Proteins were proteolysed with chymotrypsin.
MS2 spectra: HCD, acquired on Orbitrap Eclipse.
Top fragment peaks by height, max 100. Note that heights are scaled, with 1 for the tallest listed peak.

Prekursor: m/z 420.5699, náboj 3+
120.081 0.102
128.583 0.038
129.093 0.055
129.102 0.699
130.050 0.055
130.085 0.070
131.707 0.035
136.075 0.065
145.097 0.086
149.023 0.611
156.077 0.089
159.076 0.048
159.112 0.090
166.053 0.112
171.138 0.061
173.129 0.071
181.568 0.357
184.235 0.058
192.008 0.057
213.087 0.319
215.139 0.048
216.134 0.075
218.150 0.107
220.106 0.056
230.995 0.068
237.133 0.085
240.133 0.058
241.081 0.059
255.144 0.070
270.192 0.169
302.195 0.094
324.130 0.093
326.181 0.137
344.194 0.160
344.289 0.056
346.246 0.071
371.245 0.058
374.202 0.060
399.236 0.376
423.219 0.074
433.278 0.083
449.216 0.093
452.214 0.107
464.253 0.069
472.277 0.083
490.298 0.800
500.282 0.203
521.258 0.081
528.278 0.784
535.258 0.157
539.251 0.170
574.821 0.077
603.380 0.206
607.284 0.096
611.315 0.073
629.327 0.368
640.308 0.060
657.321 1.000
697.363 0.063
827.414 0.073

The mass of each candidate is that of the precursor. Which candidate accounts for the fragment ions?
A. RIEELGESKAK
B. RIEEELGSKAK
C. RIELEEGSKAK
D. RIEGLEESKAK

RIEEELGSKAK (B). Matches among the b and y ions: 7 for A, 10 for B, 7 for C and 6 for D.

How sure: 0.99
Marked peaks: 129.102 y_1-18 | 130.085 y_1-17 | 216.134 int SK | 218.150 y_2 | 270.192 b_2 | 302.195 y_6^2 | 344.194 int GSKA | 346.246 y_3 | 371.245 a_3 | 399.236 b_3 | 433.278 y_4 | 449.216 b_8-17^2 | 490.298 y_5 | 500.282 a_4 | 528.278 b_4 | 603.380 y_6 | 629.327 a_5 | 657.321 b_5